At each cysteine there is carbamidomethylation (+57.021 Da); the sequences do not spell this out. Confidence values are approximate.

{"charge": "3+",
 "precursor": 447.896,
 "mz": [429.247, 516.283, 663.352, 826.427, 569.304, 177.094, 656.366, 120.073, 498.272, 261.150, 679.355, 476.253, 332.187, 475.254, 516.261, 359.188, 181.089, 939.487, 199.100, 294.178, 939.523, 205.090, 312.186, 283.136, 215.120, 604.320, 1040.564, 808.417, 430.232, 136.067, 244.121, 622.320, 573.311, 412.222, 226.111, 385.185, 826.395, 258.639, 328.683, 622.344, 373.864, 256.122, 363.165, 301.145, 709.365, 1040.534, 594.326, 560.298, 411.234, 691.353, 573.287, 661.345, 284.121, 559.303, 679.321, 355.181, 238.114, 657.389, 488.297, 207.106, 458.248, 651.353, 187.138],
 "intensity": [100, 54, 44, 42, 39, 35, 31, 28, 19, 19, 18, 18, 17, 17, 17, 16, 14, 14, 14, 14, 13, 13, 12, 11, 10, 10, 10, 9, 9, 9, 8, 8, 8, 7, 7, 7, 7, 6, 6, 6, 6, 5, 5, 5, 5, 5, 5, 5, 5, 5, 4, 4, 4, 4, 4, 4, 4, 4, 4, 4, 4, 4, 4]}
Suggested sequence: GFPTIYFSPANK (confidence 99%)
Theoretical neutral mass: 1340.6765 Da
Explained intensity: 50%
Protein: Protein disulfide-isomerase A3 (PDIA3, P30101)
Location: 449-460
Order not fixed by the main ion series: G1-F2, A10-K12
What each peak is: 332.187 is y3, 429.247 is y4, 258.639 is y5(2+), 663.352 is y6, 826.395 is y7, 939.487 is y8, 1040.534 is y9, 569.304 is y10(2+), 516.283 is b5, 679.355 is b6, 826.427 is b7, 411.234 is y4-H2O, 412.222 is y4-NH3, 560.298 is y10-H2O(2+), 385.185 is b4-H2O, 498.272 is b5-H2O, 661.345 is b6-H2O, 808.417 is b7-H2O, 651.353 is a6, 475.254 is int PTIY

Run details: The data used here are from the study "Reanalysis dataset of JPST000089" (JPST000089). The analysed material came from Homo sapiens. Recorded for this sample: strain: TIG-120; material: dermal fibroblast cells. Protease used: trypsin. For these measurements the instrument was TripleTOF 5600.